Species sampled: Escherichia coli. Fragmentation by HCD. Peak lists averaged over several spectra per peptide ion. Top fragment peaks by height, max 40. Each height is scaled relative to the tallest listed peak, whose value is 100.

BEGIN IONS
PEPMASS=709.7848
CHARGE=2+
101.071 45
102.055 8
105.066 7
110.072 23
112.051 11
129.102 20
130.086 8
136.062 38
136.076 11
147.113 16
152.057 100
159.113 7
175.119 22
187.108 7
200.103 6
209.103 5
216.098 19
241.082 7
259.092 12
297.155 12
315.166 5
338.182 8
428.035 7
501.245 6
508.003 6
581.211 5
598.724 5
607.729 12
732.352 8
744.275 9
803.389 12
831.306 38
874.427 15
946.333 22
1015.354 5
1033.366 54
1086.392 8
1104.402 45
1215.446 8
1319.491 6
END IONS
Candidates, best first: {"VSQASDSY[+79.9663]YYR": 0.50, "VSQASDSYY[+79.9663]YR": 0.45}
The site of the modification is ambiguous.
Organism: Escherichia coli
Fragment assignments, taking the likeliest candidate: 1033.366 [y7], 1104.402 [y8], 101.071 [immonium Q], 831.306 [y5], 175.119 [y1], 946.333 [y6], 216.098 [SQ internal], 297.155 [b3-H2O], 607.729 [y9-H2O++], 136.076 [immonium Y], 744.275 [y4], 1086.392 [y8-H2O], 338.182 [y2], 187.108 [b2], 159.113 [a2], 501.245 [y3], 200.103 [QA internal], 1319.491 [y10], 315.166 [b3], 1015.354 [y7-H2O]